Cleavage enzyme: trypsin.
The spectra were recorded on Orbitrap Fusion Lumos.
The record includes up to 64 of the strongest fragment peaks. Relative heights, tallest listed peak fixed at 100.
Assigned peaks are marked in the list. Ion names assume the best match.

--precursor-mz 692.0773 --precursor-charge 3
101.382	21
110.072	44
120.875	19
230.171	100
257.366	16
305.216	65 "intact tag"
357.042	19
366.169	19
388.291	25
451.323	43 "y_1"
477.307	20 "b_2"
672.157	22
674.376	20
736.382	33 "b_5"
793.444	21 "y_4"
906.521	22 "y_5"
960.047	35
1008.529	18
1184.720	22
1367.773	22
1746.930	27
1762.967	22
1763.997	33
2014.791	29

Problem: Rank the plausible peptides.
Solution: [TMTpro]-ATSGDK[TMTpro]LNNNK[TMTpro] - very strong

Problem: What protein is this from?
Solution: Disintegrin and metalloproteinase domain-containing protein 10 (Adam10, O35598), residues 422 to 432.